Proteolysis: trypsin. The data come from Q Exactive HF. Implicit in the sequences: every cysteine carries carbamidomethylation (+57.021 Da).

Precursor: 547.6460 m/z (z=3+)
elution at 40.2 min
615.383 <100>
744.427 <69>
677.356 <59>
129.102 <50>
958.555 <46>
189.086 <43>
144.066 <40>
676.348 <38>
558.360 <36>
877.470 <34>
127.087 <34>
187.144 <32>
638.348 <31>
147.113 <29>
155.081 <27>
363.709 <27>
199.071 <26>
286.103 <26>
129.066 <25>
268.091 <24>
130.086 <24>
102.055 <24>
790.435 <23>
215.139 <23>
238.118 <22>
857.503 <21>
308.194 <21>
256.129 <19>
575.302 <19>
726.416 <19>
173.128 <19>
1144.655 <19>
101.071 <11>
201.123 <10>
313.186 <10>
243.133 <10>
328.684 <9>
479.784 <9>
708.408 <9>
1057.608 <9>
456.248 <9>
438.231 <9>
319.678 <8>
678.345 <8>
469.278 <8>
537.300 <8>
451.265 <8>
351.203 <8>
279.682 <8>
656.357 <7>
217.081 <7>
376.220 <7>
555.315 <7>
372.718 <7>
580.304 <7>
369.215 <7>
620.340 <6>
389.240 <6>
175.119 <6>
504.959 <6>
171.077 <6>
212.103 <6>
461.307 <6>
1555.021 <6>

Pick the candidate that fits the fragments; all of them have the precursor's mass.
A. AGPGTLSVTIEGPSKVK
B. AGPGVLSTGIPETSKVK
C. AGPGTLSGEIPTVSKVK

AGPGTLSVTIEGPSKVK, labeled A. Ion matches (b and y): 14 for A, 7 for B and 6 for C.

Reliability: secure
Annotation: 147.113 (y1), 461.307 (y4), 558.360 (y5), 279.682 (y5++), 615.383 (y6), 308.194 (y6++), 744.427 (y7), 372.718 (y7++), 857.503 (y8), 958.555 (y9), 479.784 (y9++), 1144.655 (y11), 708.408 (y14++), 504.959 (y15+++), 129.066 (b2), 129.102 (y1-H2O), 130.086 (y1-NH3), 726.416 (y7-H2O), 363.709 (y7-H2O++), 101.071 (a2), 212.103 (int. GPG), 238.118 (int. PGT-H2O), 256.129 (int. PGT), 313.186 (int. PSK), 369.215 (int. PGTL), 456.248 (int. PGTLS), 555.315 (int. PGTLSV), 102.055 (immonium E)